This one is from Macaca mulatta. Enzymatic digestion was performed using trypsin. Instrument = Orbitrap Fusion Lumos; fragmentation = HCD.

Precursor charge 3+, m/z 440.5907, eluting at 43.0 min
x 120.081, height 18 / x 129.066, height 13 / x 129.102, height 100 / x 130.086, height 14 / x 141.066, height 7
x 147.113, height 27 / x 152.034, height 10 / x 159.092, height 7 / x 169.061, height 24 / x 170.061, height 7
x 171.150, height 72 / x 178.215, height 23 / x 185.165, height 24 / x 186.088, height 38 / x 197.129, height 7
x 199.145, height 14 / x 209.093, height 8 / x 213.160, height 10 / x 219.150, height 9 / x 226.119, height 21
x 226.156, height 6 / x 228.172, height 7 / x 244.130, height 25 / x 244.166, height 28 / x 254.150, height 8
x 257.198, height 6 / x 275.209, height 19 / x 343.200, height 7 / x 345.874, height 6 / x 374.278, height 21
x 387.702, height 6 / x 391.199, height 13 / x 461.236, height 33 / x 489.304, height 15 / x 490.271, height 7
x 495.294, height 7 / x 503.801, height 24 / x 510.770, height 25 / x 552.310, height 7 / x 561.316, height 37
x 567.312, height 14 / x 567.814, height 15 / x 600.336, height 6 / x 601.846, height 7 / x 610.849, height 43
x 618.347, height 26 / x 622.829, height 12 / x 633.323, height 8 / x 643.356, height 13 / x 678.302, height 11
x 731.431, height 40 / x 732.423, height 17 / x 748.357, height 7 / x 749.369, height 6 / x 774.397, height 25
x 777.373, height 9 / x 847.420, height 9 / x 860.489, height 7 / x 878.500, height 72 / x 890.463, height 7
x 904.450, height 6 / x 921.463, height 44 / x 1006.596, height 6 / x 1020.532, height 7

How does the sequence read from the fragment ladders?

The precursor at m/z 440.5907, charge 3+, has a neutral mass of 1318.750 Da.

y ions read from the C-terminal end; the starting point is water plus a proton (19.018):
y1 147.113: +128.095 = K
y2 275.209: +128.096 = K
y3 374.278: +99.069 = V
y4 489.304: +115.026 = D
y5 618.347: +129.043 = E
y6 731.431: +113.084 = L/I
y7 878.500: +147.069 = F
y8 1006.596: +128.096 = K
Taking the last y ion from MH+ leaves 313.16 = a gap, not read here

Combined: (313.16 Da)KFLEDVKK. These steps give only the mass of each gap. L is written for L/I.

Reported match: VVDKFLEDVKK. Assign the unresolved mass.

VVD weighs 313.164, for the gap of 313.16.
The peptide's calculated mass is 1318.750 Da.

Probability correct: 99%
Fragment matches: F immonium 120.081; y1-H2O 129.102; y1-NH3 130.086; y1 147.113; a2 171.150; b2 199.145; internal VK 228.172; internal DK 244.130; y2-H2O 257.198; y2 275.209; b6-NH3++ 343.200; y3 374.278; internal DKF 391.199; y4 489.304; internal VDKF 490.271; y8++ 503.801; y9-H2O++ 552.310; y9++ 561.316; y5-H2O 600.336; y10-H2O++ 601.846; y10++ 610.849; y5 618.347; y6 731.431; y7-H2O 860.489; y7 878.500; y8 1006.596
Looks chimeric with: GQIVFMNREPK, 3+, precursor 440.24. Ions: b2 186.088; y2 244.166; y5 643.356; y6 774.397; y7 921.463; y8 1020.532